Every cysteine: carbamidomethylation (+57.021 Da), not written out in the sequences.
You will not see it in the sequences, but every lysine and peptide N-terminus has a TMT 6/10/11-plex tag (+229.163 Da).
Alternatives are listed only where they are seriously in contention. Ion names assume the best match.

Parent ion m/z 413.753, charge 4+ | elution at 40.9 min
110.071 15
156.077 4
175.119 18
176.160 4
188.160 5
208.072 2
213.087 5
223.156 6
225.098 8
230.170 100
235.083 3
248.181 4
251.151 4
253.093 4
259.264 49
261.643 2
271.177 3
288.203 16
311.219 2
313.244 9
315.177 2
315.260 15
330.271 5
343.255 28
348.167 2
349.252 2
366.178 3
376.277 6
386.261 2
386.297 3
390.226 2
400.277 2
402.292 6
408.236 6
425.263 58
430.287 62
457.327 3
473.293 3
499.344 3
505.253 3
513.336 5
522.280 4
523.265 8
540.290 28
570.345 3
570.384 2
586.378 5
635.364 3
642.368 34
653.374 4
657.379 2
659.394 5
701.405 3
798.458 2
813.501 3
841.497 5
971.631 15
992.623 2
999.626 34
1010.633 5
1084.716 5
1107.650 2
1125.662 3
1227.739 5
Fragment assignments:
y1+ +R: 175.119
y2+ +I: 288.203
y3+ +H: 425.263
y4+ +N(+0.98): 540.290
y5+ +L: 653.374
y6+ +K: 1010.633
y7+ +D: 1125.662
b1+ +I: 343.255
b2+ +S: 430.287
b4+ +PD: 642.368
b5+ +K: 999.626
b7+ +LN(+0.98): 1227.739
y2-NH3+: 271.177
y4-H2O+: 522.280
y4-NH3+: 523.265
y7-H2O+: 1107.650
a1+: 315.260
a2+: 402.292
a3+: 499.344
a5+: 971.631
int(PD): 213.087
int(HI-CO): 223.156
int(N(+0.98)H-CO): 225.098
int(HI): 251.151
int(N(+0.98)H): 253.093
int(LN(+0.98)H): 366.178
int(DK): 473.293
int(PDK): 570.345
int(DKL): 586.378
int(SPDK): 657.379
int(DKLN(+0.98)): 701.405
int(PDKLN(+0.98)): 798.458
imm. H: 110.071
intact tag: 230.170
Sequence: ISPDKLN(+0.98)HIR, probability 0.99
Intensity explained: 77%
Backbone bonds with an ion: 9 of 9
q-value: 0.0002
Protein match: Putative pyruvate, phosphate dikinase regulatory protein (yqfL, P54470)
Protein positions: 199-208
Taxon: Bacillus subtilis
Order not fixed by the main ion series: none

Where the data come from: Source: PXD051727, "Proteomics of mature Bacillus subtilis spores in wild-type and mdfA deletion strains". The biological source of the sample is Bacillus subtilis PY79. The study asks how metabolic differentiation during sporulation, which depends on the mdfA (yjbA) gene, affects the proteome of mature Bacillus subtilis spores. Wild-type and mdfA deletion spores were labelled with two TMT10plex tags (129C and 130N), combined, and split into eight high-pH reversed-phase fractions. The sample: strain: PY79; material: mature spores; extract: high pH reversed-phase peptide fraction; fraction: 5. Digested with trypsin. Data acquired on Orbitrap Fusion.